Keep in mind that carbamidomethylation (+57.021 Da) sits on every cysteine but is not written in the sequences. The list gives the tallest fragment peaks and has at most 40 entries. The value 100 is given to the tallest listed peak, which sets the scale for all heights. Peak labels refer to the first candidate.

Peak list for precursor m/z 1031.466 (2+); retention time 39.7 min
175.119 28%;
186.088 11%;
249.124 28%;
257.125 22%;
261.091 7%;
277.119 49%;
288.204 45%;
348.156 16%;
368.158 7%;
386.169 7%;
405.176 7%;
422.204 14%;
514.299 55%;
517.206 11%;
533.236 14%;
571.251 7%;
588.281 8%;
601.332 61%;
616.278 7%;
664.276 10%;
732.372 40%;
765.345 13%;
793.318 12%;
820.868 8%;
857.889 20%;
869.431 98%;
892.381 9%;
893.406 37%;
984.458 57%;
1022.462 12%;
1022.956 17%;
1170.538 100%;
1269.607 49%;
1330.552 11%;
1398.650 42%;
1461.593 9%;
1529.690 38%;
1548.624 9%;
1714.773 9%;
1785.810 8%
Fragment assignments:
m/z 175.119: y1
m/z 288.204: y2
m/z 514.299: y4
m/z 601.332: y5
m/z 732.372: y6
m/z 869.431: y7
m/z 984.458: y8
m/z 1170.538: y9
m/z 1269.607: y10
m/z 1398.650: y11
m/z 1529.690: y12
m/z 765.345: y12²⁺
m/z 1714.773: y14
m/z 857.889: y14²⁺
m/z 1785.810: y15
m/z 893.406: y15²⁺
m/z 277.119: b2
m/z 348.156: b3
m/z 405.176: b4
m/z 533.236: b5
m/z 664.276: b6
m/z 793.318: b7
m/z 892.381: b8
m/z 1330.552: b11
m/z 1461.593: b12
m/z 1548.624: b13
m/z 820.868: y13-NH3²⁺
m/z 249.124: a2
m/z 1022.462: precursor-H2O²⁺
m/z 1022.956: precursor-NH3²⁺
m/z 186.088: internal GQ
m/z 257.125: internal AGQ
m/z 261.091: internal ME
m/z 386.169: internal EAGQ
Candidate: FEAGQMEVWDHMSPELR
Confidence: secure
Theoretical neutral mass: 2060.9084 Da
Intensity explained: 95%
Residues the ladder does not order: F1-E2, P14-E15

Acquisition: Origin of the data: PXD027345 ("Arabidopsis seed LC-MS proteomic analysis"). The biological material was derived from Arabidopsis thaliana. Proteins were digested with trypsin. Fragmentation was carried out by HCD, with Q Exactive HF as the instrument.